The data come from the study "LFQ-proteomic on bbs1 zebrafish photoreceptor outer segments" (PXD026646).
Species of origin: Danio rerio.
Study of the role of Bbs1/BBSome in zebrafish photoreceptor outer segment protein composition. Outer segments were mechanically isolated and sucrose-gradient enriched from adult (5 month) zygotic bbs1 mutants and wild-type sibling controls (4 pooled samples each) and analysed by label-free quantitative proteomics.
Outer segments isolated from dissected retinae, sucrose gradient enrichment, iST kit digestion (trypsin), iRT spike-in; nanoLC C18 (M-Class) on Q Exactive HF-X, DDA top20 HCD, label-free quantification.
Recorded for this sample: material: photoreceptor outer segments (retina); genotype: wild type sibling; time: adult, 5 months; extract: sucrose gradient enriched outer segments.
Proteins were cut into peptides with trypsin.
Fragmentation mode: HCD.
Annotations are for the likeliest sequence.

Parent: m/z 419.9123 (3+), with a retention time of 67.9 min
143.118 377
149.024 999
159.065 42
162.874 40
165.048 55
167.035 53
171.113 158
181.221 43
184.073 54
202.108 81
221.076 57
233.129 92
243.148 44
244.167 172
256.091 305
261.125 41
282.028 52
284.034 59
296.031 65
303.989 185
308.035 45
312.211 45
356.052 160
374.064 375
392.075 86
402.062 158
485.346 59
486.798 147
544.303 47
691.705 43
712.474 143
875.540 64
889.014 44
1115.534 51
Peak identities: 143.118 is a2, 171.113 is b2, 244.167 is y2, 485.346 is y4, 486.798 is y8^2, 712.474 is y6, 875.540 is y7
First choice: GLDPYNILKPK
Estimated confidence: high
Could also be: n/a
Formula: C59H96N14O16
Mass error: +1.7 ppm
Bond coverage: 6 of 10
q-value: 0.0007
Protein: Cytochrome c oxidase subunit 5B, mitochondrial (cox5bb, A0AB13A3X0)
Species: Danio rerio
Stretches of unproven order: G1-L2, N6-I7, L8-K9, P10-K11